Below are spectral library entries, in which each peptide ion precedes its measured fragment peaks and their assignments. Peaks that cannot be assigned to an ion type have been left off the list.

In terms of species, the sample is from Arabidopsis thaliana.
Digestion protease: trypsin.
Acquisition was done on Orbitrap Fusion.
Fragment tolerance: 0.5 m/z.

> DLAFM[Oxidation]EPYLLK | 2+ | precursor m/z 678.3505
{1128.63, 25} [y9 iso1];{1127.65, 35} [y9];{1057.74, 37} [y8 iso1]
{1056.66, 45} [y8];{910.53, 30} [y7 iso1];{909.57, 57} [y7]
{763.53, 21} [y6 iso1];{762.46, 33} [y6];{669.64, 47} [parent-H2O^2]
{633.48, 36} [y5];{564.55, 17} [y9^2];{300.28, 47} [b3]
{260.27, 20} [y2];{243.21, 16} [y2-NH3];{229.21, 74} [b2]
{201.24, 100} [a2];{147.16, 31} [y1];{136.19, 53} [imm Y]
{129.19, 35} [y1-H2O];{120.32, 32} [imm F]
Posterior probability: 99%

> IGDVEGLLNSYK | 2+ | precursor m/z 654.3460
{1195.69, 50} [y11 iso1];{1194.69, 68} [y11];{1138.66, 16} [y10 iso1]
{1137.68, 27} [y10];{1023.66, 13} [y9 iso1];{1022.66, 30} [y9]
{924.55, 49} [y8 iso1];{923.58, 100} [y8];{795.56, 41} [y7 iso1]
{794.58, 94} [y7];{737.59, 13} [y6];{645.56, 16} [parent-H2O^2]
{624.44, 28} [y5];{514.33, 14} [b5];{511.44, 24} [y4]
{496.32, 13} [b5-H2O];{397.33, 20} [y3];{385.35, 16} [b4]
{357.34, 47} [a4];{286.28, 90} [b3];{171.23, 22} [b2]
{147.26, 18} [y1];{136.26, 16} [imm Y]
Posterior probability: 99%

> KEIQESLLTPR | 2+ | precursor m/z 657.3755
{1186.75, 53} [y10 iso1];{1185.77, 84} [y10];{1057.68, 62} [y9 iso1]
{1056.69, 100} [y9];{944.57, 42} [y8 iso1];{943.57, 76} [y8]
{816.56, 26} [y7 iso1];{815.53, 66} [y7];{686.53, 57} [y6]
{648.19, 90} [parent-H2O^2];{599.54, 33} [y5];{499.46, 20} [b4]
{486.40, 28} [y4];{482.36, 19} [b4-NH3];{373.39, 45} [y3]
{371.33, 39} [b3];{358.28, 25} [b6^2];{272.27, 52} [y2]
{258.28, 29} [b2];{240.21, 60} [b2-H2O];{175.22, 46} [y1]
Posterior probability: 99%

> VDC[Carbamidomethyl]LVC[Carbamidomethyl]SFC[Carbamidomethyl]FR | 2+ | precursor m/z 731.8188
{1089.59, 24} [y8 iso1];{1088.61, 45} [y8];{976.53, 38} [y7 iso1]
{975.51, 77} [y7];{877.48, 60} [y6 iso1];{876.46, 100} [y6]
{716.49, 39} [y5];{488.36, 30} [b4];{482.35, 15} [y3]
{375.21, 50} [b3];{215.24, 19} [b2];{187.18, 15} [a2]
{175.28, 23} [y1];{120.28, 18} [imm F]
Posterior probability: 99%